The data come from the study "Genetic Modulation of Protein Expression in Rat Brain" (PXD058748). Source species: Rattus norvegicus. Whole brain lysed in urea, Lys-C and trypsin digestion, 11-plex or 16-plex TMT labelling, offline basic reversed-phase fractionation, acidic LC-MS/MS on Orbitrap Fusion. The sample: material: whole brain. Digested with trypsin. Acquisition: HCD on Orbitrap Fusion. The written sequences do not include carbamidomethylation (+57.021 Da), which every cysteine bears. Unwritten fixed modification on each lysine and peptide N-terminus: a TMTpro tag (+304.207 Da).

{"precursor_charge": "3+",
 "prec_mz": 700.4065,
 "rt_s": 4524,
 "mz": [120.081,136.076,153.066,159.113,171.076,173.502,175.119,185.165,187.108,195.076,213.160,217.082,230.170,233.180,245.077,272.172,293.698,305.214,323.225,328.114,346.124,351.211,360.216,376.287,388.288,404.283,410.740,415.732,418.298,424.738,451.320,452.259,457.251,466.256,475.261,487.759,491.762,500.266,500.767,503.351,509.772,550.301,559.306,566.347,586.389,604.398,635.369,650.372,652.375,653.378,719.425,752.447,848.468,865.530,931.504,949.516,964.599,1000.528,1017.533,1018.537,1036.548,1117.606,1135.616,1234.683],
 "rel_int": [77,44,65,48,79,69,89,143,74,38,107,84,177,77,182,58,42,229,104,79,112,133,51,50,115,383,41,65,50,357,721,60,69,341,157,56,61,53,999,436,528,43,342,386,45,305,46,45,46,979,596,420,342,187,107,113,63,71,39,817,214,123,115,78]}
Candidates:
1. VVTDETSVVLVSDK (secure)
Theoretical neutral mass: 2098.2018 Da
Mass error: -2.0 ppm
Intensity explained: 62%
Bonds covered: 13 of 13
Taxon: Rattus norvegicus
Measured neutral mass: 2098.198 Da
Explained peaks: internal SV-CO (159.113), internal VL-CO (185.165), internal SV (187.108), internal VL (213.160), internal TD (217.082), internal DE (245.077), intact tag (305.214), internal TDE-H2O (328.114), internal TDE (346.124), a1 (376.287), b1 (404.283), y1 (451.320), b2 (503.351), y2 (566.347), b3-H2O (586.389), b3 (604.398), y3-H2O (635.369), y3 (653.378), b4 (719.425), y4 (752.447), b5 (848.468), y5 (865.530), b6-H2O (931.504), b6 (949.516), y6 (964.599), b7-H2O (1018.537), b7 (1036.548), b8-H2O (1117.606), b8 (1135.616), b9 (1234.683)